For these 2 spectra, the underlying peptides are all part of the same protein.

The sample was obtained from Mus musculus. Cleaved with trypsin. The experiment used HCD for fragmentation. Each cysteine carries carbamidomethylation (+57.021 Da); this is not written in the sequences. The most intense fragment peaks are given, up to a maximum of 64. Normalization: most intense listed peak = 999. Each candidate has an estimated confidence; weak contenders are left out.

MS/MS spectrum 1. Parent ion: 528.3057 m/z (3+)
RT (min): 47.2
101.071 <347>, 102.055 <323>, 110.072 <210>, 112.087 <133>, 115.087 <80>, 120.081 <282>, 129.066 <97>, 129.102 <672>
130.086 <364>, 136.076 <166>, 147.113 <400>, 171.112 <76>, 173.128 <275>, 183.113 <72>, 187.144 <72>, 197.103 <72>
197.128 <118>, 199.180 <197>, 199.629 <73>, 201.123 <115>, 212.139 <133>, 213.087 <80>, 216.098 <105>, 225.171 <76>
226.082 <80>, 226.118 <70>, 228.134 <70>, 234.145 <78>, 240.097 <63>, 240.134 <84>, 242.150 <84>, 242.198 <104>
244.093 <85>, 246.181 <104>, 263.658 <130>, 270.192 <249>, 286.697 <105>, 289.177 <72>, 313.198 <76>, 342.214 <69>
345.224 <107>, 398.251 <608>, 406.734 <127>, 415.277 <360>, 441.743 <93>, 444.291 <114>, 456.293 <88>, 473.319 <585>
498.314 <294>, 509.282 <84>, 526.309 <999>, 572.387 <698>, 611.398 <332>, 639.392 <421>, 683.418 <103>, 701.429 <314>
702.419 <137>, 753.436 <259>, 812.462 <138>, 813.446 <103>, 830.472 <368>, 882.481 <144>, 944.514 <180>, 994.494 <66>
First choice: RIQQLNEEVGRLK (confident, 99%)
Fragment matches: 147.113 [y(1)], 473.319 [y(4)], 572.387 [y(5)], 286.697 [y(5)++], 701.429 [y(6)], 830.472 [y(7)], 944.514 [y(8)], 270.192 [b(2)], 398.251 [b(3)], 199.629 [b(3)++], 526.309 [b(4)], 263.658 [b(4)++], 639.392 [b(5)], 753.436 [b(6)], 882.481 [b(7)], 441.743 [b(7)++], 129.102 [y(1)-H2O], 130.086 [y(1)-NH3], 456.293 [y(4)-NH3], 683.418 [y(6)-H2O], 342.214 [y(6)-H2O++], 812.462 [y(7)-H2O], 813.446 [y(7)-NH3], 406.734 [y(7)-H2O++], 509.282 [b(4)-NH3], 994.494 [b(8)-NH3], 242.198 [a(2)], 498.314 [a(4)], 611.398 [a(5)], 216.098 [int. NE-CO], 226.082 [int. NE-H2O], 228.134 [int. LN], 242.150 [int. IQ], 244.093 [int. NE], 313.198 [int. VGR], 101.071 [Q immonium], 102.055 [E immonium], 112.087 [R-NH3 immonium]

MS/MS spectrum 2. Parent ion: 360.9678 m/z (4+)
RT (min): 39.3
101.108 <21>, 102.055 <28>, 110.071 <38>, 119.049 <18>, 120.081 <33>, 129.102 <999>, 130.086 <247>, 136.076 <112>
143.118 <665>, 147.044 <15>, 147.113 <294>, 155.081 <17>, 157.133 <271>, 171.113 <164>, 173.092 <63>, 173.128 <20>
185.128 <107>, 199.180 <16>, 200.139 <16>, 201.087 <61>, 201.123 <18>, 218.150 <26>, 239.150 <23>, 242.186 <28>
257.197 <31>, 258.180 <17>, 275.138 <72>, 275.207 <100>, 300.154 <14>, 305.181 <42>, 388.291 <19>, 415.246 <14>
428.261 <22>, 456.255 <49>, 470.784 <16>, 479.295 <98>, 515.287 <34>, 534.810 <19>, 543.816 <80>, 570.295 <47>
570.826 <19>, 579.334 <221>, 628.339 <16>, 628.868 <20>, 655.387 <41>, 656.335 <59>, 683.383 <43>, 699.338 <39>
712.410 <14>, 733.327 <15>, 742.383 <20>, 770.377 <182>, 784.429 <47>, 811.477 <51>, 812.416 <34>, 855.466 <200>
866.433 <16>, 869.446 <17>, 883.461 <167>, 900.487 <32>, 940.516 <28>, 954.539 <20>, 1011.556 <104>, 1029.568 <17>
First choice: LAVAEVRAENLKK (confident, 99%)
Fragment matches: 147.113 [y(1)], 275.207 [y(2)], 388.291 [y(3)], 479.295 [y(8)++], 543.816 [y(9)++], 579.334 [y(10)++], 628.868 [y(11)++], 185.128 [b(2)], 129.102 [y(1)-H2O], 130.086 [y(1)-NH3], 257.197 [y(2)-H2O], 258.180 [y(2)-NH3], 470.784 [y(8)-NH3++], 534.810 [y(9)-H2O++], 570.826 [y(10)-NH3++], 655.387 [y(12)-H2O++], 157.133 [a(2)], 300.154 [int. VAE], 456.255 [int. AEVR], 101.108 [K immonium], 102.055 [E immonium]

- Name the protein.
  Nucleoprotein TPR (Tpr, F6ZDS4).